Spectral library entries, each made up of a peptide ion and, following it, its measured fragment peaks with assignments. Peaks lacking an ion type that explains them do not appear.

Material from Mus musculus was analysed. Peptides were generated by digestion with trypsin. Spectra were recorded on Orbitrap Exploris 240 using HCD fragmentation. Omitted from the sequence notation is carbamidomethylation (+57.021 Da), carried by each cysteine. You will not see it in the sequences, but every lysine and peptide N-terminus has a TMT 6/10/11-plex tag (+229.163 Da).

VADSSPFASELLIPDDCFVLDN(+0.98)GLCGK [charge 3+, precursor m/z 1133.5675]
120.081 5 imm. F
199.071 11 internal-SE-H2O
217.082 14 internal-SE
217.133 8 internal-PF-CO
230.170 22 cleaved tag
245.128 7 internal-PF
316.165 12 internal-PFA
328.113 17 internal-PDD
329.239 8 b1
330.165 5 internal-SEL
376.275 14 y1
400.275 7 b2
403.197 6 internal-SPFA
407.174 5 internal-CFV
433.296 24 y2
488.143 17 internal-PDDC
515.301 23 b3
593.327 35 y3
602.333 12 b4
635.213 17 internal-PDDCF
661.370 7 a5
671.355 35 b5-H2O
689.365 100 b5
706.410 15 y4
734.280 13 internal-PDDCFV
763.432 90 y5
878.459 66 y6
933.487 40 b7
993.486 34 y7
1004.524 34 b8
1073.542 13 b9-H2O
1091.555 9 b9
1106.570 32 y8
1202.591 6 b10-H2O
1205.637 14 y9
1220.599 52 b10
1333.683 27 b11
1352.708 6 y10
1446.767 24 b12
1559.856 9 b13
1560.854 10 b13 13C
1839.843 14 y14
1840.849 17 y14 13C
How sure: 0.99

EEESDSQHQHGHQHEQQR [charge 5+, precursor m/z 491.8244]
110.071 100 imm. H
175.119 29 y1
230.170 13 cleaved tag
249.098 13 internal-HE-H2O
266.124 9 internal-QH
267.108 19 internal-HE
331.217 10 a1
349.172 7 y5^2+
359.213 36 b1
386.183 22 y9^3+
395.167 10 internal-QHE
428.868 21 y10^3+
431.236 14 y3
460.260 17 a2
474.556 9 y11^3+
488.227 7 prec-H2O^5+
488.255 58 b2
510.242 15 y8^2+
546.253 12 y13^3+
546.587 15 y13^3+ 13C
560.278 16 y4
578.770 81 y9^2+
584.594 12 y14^3+
589.304 8 a3
613.605 6 y15^3+
617.297 17 b3
633.795 8 y10-H2O^2+
634.290 12 y10-NH3^2+
642.799 35 y10^2+
697.337 26 y5
711.329 9 y11^2+
825.395 12 y6
How sure: 0.99

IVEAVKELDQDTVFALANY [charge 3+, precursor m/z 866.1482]
120.081 100 imm. F
136.076 35 imm. Y
157.133 9 internal-AL-CO
182.081 9 y1
185.128 12 internal-AL
186.087 12 internal-AN
219.113 5 internal-FA
230.170 31 cleaved tag
244.093 7 internal-DQ
279.098 12 y2-NH3
296.124 16 y2
300.155 6 internal-VEA
315.259 6 a1
343.254 10 b1
442.322 11 b2
549.868 35 b6^2+
571.364 14 b3
614.388 45 b7^2+
642.403 16 b4
670.930 46 b8^2+
728.444 67 b9^2+
728.946 67 b9^2+ 13C
741.472 10 b5
792.474 22 b10^2+
792.977 24 b10^2+ 13C
849.987 75 b11^2+
891.506 69 b12-H2O^2+
900.510 80 b12^2+
941.040 36 b13-H2O^2+
950.044 53 b13^2+
1014.566 4 b14-H2O^2+
1023.580 27 b14^2+
1059.097 22 b15^2+
How sure: 0.99